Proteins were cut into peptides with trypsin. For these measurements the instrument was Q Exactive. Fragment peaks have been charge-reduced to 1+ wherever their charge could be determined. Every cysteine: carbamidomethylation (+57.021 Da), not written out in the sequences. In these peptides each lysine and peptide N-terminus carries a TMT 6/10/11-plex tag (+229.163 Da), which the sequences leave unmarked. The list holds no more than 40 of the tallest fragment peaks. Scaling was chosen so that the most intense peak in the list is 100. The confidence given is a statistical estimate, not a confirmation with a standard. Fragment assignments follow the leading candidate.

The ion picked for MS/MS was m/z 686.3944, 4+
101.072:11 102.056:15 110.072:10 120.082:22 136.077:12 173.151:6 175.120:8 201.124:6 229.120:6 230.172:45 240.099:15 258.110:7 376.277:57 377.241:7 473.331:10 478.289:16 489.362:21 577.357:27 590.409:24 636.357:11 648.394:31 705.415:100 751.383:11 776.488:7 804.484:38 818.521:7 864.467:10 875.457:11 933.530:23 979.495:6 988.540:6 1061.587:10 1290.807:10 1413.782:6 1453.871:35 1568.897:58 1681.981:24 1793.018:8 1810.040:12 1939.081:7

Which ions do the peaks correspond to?
b5 at 705.415; y9 at 1568.897; y1 at 376.277; tag ion at 230.172; b6 at 804.484; y8 at 1453.871; b4 at 648.394; b3 at 577.357; y10 at 1681.981; y3 at 590.409; b7 at 933.530; immonium F at 120.082; y2 at 489.362; b2 at 478.289; immonium E at 102.056; EQ-H2O internal at 240.099; immonium Y at 136.077; immonium Q at 101.072; DYK internal at 636.357; DYKD internal at 751.383; b8 at 1061.587; y7 at 1290.807; EQ internal at 258.110; y12 at 1939.081; y5 at 818.521; a6 at 776.488; b1 at 377.241; TV internal at 201.124; VE internal at 229.120

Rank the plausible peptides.
FTVAGVEQIDYKDLDTLK
Conf.: confident, 99%

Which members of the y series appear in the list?
y1, y2, y3, y5, y7, y8, y9, y10 and y12.

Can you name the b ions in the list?
b1, b2, b3, b4, b5, b6, b7 and b8.